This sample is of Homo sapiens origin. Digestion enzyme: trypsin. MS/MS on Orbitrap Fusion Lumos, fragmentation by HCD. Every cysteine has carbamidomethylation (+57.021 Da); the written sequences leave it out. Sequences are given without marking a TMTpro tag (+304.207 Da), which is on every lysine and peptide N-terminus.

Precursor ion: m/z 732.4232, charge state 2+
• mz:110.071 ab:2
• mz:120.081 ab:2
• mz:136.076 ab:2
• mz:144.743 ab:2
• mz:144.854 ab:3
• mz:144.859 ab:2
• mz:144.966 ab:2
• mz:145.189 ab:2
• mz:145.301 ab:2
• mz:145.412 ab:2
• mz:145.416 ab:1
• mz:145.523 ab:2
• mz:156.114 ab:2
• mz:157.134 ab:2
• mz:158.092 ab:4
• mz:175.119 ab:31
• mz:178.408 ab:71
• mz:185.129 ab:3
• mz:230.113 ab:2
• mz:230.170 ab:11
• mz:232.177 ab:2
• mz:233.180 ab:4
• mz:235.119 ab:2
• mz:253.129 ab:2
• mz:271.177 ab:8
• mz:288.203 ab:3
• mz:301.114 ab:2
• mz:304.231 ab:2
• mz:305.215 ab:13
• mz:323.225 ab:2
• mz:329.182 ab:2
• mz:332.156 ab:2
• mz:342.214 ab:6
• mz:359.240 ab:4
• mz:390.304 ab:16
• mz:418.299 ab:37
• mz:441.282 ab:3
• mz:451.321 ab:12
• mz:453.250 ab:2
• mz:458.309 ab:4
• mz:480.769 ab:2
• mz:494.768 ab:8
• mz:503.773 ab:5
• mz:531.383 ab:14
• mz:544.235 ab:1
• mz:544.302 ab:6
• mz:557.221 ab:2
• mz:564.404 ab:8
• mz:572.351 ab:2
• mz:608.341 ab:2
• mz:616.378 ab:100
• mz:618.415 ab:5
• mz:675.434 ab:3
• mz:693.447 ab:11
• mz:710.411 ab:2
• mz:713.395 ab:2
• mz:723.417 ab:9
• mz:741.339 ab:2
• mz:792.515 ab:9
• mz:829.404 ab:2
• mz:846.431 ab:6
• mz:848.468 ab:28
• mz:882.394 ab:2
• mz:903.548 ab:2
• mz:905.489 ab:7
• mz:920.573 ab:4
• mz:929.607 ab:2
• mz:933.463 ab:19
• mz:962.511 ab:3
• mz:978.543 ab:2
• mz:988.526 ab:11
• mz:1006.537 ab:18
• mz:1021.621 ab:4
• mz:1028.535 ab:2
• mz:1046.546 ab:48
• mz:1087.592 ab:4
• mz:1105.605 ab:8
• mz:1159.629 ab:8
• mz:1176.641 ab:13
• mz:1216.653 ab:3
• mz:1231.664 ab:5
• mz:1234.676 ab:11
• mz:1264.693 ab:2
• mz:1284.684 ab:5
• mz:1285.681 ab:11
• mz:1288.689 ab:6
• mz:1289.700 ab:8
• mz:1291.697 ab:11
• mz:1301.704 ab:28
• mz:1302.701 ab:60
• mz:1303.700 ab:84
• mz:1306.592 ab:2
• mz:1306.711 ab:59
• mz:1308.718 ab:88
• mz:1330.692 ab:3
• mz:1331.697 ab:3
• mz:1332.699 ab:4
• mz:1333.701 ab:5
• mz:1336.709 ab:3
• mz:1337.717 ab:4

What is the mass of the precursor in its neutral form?
Evaluating 2 × (m/z − 1.00728) gives 1462.832 Da.

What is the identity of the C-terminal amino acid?
Arginine, written R.

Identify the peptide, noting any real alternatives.
ILSDDGTVALR (confidence 0.99)

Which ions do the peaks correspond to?
175.119: y1; 288.203: y2; 359.240: y3; 458.309: y4; 616.378: y6; 846.431: y8; 933.463: y9; 1046.546: y10; 418.299: b1; 531.383: b2; 618.415: b3; 848.468: b5; 905.489: b6; 1006.537: b7; 1105.605: b8; 1176.641: b9; 158.092: y1-NH3; 271.177: y2-NH3; 342.214: y3-NH3; 441.282: y4-NH3; 713.395: y7-H2O; 829.404: y8-NH3; 1028.535: y10-H2O; 988.526: b7-H2O; 1087.592: b8-H2O; 390.304: a1; 978.543: a7; 723.417: precursor-H2O^2; 329.182: int GTVA; 305.215: intact tag

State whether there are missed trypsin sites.
None present.

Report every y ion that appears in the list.
y1, y2, y3, y4, y6, y8, y9 and y10.

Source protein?
Prolyl endopeptidase (PREP, P48147), residues 118 to 128.